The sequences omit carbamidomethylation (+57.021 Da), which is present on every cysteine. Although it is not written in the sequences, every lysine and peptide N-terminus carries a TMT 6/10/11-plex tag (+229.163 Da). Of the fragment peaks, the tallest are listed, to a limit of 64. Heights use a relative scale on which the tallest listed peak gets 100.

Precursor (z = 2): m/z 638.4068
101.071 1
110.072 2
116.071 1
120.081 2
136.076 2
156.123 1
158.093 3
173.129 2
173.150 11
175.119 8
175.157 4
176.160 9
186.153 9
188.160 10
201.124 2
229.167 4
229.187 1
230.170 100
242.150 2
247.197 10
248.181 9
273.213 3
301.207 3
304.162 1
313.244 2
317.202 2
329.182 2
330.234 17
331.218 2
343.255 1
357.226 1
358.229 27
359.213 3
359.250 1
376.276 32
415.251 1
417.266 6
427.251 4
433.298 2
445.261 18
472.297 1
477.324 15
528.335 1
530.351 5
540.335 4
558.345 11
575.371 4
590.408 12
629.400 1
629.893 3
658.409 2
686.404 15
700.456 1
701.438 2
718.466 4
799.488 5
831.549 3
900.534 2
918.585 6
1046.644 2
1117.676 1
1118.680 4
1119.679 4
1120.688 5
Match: QSLQLTK
Probability correct: 0.99
Formula: C51[13C]8H104N12[15N]2O16 | Explained intensity: 70% | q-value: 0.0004 | Stretches of unproven order: none
Interpreted peaks:
- imm. Q, 101.071
- int(SL-CO), 173.129
- int(SL), 201.124
- cleaved tag, 230.170
- int(LQ), 242.150
- int(SLQ), 329.182
- a1, 330.234
- b1, 358.229
- y1-NH3, 359.250
- y1, 376.276
- a2, 417.266
- b2-H2O, 427.251
- b2, 445.261
- y2, 477.324
- a3, 530.351
- b3-H2O, 540.335
- b3, 558.345
- y3, 590.408
- precursor-H2O++, 629.400
- precursor-NH3++, 629.893
- a4, 658.409
- b4, 686.404
- y4-H2O, 700.456
- y4-NH3, 701.438
- y4, 718.466
- b5, 799.488
- y5, 831.549
- b6, 900.534
- y6, 918.585

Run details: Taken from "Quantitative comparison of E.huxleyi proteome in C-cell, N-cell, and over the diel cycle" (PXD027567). Species: Emiliania huxleyi. The digesting enzyme was trypsin. The instrument was Q Exactive HF, and the fragmentation method was HCD.